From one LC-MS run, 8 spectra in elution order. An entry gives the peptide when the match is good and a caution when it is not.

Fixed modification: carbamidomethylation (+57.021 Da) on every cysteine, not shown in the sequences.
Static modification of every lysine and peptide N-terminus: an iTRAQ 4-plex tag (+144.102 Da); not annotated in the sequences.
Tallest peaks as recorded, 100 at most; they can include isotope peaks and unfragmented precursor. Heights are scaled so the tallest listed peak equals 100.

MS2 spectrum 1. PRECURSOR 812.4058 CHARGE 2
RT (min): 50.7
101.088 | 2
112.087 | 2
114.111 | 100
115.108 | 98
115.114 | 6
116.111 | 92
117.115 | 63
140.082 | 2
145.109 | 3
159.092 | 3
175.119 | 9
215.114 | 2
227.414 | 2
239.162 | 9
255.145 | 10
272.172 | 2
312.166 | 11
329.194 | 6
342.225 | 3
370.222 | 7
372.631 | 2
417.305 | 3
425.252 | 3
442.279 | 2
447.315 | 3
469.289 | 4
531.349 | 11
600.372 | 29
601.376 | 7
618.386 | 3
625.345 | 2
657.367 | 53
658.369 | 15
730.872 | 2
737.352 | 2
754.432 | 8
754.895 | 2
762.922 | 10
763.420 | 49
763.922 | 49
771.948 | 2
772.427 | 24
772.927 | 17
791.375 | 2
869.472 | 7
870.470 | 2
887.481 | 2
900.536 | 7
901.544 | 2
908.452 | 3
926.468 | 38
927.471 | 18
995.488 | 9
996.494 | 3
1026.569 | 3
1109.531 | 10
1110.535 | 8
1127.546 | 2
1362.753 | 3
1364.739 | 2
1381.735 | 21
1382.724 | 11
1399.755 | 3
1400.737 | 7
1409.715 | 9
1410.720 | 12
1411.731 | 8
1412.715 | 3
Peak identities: nothing assigned
Best hit: unassigned

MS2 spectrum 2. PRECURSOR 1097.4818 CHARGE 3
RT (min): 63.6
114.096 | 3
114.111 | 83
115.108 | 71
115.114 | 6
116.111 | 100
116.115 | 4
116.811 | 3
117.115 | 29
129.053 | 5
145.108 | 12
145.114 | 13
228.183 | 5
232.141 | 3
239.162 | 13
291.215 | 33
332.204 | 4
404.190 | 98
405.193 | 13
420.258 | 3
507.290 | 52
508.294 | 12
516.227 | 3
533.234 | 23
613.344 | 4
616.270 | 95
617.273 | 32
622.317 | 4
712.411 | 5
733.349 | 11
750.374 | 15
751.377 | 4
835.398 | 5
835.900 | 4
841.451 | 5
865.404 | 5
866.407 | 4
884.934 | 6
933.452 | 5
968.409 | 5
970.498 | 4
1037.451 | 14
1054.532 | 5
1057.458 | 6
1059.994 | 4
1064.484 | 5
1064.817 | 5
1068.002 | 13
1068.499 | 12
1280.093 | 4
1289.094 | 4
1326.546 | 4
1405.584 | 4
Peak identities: nothing assigned
Best hit: not identified

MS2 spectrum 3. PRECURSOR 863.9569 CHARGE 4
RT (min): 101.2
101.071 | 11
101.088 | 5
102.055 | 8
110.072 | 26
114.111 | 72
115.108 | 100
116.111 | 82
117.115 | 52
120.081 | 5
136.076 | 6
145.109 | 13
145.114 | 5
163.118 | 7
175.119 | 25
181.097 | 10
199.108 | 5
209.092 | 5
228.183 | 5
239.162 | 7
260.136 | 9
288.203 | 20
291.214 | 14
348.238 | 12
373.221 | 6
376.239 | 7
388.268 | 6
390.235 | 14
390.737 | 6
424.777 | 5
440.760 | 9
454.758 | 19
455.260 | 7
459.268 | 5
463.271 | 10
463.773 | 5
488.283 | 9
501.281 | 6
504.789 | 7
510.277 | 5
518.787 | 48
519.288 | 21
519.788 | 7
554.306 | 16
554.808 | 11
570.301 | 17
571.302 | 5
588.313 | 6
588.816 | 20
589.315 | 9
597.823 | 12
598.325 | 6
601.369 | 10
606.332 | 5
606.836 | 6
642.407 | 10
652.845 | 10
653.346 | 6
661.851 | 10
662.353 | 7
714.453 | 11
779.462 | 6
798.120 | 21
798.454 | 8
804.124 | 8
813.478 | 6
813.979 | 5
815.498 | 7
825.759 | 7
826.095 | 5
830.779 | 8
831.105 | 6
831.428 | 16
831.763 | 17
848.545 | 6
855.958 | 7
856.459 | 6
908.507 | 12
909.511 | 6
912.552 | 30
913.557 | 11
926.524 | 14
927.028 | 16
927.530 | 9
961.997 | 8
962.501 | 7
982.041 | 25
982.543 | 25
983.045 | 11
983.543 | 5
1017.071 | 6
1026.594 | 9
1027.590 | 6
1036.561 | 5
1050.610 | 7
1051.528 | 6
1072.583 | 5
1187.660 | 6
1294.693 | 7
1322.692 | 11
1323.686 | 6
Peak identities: nothing assigned
Best hit: none found

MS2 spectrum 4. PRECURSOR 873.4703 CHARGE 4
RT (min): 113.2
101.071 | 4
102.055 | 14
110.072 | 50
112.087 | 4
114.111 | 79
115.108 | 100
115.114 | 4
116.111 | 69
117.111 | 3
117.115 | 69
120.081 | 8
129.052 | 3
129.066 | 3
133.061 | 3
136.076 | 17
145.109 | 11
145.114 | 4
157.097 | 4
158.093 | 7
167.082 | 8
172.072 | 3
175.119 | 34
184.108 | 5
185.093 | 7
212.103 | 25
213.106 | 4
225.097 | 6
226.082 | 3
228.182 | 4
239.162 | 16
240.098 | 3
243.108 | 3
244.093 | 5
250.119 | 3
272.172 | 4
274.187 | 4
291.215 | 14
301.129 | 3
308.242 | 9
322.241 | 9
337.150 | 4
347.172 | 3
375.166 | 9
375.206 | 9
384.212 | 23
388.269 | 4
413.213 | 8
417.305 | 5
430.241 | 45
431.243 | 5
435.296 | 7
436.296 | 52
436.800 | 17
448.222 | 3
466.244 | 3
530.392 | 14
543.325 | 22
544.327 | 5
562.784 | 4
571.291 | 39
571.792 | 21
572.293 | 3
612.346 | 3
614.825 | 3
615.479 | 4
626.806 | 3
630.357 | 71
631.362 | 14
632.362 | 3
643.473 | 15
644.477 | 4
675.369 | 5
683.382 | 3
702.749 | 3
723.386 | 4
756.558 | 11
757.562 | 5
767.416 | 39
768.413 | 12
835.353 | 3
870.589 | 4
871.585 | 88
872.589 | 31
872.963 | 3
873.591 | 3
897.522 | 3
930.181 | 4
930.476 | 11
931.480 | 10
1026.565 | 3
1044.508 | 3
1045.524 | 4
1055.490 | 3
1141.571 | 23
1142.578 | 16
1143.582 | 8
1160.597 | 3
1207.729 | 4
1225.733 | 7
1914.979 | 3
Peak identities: nothing assigned
Best hit: unassigned

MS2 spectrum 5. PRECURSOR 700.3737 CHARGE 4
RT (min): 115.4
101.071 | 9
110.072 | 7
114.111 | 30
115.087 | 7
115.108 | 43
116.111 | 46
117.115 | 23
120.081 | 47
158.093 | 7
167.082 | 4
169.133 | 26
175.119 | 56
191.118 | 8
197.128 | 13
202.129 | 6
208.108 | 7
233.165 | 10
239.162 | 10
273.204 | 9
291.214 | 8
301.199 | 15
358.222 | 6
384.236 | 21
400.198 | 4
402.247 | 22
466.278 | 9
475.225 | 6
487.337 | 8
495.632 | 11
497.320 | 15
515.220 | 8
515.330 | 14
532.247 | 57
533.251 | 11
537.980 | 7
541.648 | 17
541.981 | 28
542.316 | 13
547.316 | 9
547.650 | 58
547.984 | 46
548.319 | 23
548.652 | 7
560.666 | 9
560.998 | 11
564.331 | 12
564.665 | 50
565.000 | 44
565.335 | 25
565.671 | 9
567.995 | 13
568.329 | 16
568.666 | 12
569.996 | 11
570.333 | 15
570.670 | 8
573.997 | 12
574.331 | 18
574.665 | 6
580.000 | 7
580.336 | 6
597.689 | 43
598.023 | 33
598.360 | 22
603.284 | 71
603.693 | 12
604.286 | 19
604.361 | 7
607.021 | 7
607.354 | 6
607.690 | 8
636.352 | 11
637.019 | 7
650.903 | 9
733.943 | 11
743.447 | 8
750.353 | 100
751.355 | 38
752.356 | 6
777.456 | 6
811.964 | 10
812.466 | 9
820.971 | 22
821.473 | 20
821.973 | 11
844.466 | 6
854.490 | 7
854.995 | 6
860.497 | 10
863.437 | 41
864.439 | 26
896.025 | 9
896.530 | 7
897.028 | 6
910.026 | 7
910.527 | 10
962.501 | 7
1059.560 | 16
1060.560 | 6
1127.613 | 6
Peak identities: nothing assigned
Best hit: unassigned

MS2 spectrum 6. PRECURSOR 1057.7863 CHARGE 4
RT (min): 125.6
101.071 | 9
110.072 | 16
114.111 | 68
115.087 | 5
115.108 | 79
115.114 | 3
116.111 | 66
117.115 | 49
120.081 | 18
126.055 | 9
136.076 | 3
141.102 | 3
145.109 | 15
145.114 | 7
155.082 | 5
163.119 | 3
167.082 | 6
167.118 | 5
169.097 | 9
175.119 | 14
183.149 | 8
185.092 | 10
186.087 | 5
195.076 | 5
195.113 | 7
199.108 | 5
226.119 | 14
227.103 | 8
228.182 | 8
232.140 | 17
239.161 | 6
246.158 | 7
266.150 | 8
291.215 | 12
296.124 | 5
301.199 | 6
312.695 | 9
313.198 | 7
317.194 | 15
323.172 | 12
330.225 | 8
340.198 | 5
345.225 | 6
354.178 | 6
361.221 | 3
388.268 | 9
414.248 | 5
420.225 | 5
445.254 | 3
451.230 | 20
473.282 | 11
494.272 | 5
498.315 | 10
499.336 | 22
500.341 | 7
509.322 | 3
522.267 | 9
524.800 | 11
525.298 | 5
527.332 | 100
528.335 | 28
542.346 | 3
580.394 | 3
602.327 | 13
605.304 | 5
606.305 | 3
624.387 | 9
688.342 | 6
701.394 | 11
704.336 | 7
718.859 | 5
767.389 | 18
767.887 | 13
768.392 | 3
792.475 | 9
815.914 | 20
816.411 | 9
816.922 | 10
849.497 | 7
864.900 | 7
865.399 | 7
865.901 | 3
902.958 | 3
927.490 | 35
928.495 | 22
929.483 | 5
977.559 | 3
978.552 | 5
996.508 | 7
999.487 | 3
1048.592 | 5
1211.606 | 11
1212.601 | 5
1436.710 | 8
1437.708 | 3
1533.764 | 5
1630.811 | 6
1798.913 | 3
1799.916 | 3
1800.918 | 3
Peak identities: nothing assigned
Best hit: unknown

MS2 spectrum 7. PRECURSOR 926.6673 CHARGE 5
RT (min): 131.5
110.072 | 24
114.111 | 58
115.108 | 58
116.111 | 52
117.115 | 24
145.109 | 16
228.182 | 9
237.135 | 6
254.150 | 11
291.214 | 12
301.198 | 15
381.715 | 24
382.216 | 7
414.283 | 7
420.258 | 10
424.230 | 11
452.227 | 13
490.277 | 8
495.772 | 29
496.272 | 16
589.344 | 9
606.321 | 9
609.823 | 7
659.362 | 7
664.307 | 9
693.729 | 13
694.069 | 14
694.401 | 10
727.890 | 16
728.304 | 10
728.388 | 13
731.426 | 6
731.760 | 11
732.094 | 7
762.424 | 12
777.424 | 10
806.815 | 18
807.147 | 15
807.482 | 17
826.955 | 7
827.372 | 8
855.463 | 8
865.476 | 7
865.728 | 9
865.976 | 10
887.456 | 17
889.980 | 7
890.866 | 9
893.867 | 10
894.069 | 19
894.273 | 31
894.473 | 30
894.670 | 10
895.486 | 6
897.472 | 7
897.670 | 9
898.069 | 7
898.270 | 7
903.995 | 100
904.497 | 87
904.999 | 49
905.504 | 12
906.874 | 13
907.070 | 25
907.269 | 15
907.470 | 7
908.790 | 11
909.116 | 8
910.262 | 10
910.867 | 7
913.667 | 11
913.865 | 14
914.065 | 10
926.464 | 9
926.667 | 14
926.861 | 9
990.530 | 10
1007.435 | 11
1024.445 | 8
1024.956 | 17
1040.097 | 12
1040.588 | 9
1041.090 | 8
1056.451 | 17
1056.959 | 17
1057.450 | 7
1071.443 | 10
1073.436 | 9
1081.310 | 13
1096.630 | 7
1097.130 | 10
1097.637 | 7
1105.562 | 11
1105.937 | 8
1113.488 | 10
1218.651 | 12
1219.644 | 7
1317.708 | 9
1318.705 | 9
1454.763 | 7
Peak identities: nothing assigned
Best hit: no confident match

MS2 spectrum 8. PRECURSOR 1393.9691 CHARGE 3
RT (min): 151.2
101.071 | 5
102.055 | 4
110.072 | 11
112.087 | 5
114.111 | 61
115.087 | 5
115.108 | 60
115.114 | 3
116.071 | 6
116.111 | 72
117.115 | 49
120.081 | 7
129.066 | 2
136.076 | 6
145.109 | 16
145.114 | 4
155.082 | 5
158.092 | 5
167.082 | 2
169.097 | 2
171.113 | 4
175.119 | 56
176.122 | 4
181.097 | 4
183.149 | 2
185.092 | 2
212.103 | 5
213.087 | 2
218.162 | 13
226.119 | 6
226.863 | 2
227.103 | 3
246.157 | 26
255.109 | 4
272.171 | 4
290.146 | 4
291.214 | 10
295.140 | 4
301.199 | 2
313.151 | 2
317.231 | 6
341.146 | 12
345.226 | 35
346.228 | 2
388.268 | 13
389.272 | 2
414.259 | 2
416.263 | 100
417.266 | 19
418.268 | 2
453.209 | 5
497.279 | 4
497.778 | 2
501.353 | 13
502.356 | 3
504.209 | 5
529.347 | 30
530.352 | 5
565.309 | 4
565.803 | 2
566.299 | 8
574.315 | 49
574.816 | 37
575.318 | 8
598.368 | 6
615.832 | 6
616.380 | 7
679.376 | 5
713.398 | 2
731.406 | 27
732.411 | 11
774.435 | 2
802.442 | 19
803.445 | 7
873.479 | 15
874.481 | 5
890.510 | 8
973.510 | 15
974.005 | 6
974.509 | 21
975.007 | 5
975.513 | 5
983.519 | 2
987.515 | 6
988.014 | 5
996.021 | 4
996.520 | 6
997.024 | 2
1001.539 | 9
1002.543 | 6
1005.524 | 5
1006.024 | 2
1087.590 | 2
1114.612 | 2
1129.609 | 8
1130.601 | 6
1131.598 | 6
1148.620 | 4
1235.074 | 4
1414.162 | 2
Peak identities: nothing assigned
Best hit: none found

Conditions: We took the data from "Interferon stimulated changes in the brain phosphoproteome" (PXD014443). The sample derives from Mus musculus. Urea/thiourea lysis, reduction/alkylation, trypsin digestion, 4-plex iTRAQ labelling, phosphopeptide enrichment into single, multi and non-phosphorylated pools, offline HILIC fractionation (10 fractions), DDA on Q Exactive Plus. The sample: material: primary astrocytes; extract: singly phosphorylated peptides; fraction: 2. Digest: trypsin.